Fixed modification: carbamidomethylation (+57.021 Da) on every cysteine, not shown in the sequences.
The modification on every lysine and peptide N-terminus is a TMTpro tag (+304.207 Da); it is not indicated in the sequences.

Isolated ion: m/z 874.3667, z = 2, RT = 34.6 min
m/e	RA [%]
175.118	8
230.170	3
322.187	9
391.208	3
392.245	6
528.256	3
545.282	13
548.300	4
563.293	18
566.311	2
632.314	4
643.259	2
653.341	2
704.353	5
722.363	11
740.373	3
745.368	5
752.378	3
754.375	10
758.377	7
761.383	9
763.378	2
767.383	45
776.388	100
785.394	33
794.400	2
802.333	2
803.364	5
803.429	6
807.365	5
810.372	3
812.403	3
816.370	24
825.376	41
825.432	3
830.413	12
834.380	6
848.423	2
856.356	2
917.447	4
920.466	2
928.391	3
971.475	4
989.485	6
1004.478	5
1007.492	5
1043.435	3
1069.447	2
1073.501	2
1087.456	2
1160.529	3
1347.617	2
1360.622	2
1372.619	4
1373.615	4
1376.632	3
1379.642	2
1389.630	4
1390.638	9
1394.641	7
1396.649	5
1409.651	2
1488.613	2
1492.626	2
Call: SSSSS(ph)PTSPGS(ph)FR [outside chance, 35%]; or SSS(ph)SSPTSPGS(ph)FR [outside chance, 30%]; or SS(ph)SSSPTSPGS(ph)FR [outside chance, 15%]; or SSSS(ph)SPTSPGS(ph)FR [outside chance, 5%]
Organism: Homo sapiens
Peak identities (first sequence): 175.118 y(1), 322.187 y(2), 391.208 y(3)-H3PO4, 392.245 b(1), 545.282 y(5)-H3PO4, 548.300 b(3)-H2O, 566.311 b(3), 632.314 y(6)-H3PO4, 643.259 y(5), 653.341 b(4), 722.363 b(5)-H3PO4, 802.333 b(5)-H2O, 825.376 precursor-H3PO4++, 830.413 y(8)-H3PO4, 920.466 b(7)-H3PO4, 928.391 y(8), 1007.492 b(8)-H3PO4, 1087.456 b(8)-H2O

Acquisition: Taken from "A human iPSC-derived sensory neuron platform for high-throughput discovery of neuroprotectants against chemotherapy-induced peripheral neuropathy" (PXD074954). The analysed material came from Homo sapiens. Sample details: run type: fraction series; extract: Fe-NTA phosphopeptide enrichment; fraction: 7. Enzymatic digestion was performed using trypsin. The peptide ions were fragmented by HCD; the mass spectrometer was Orbitrap Ascend.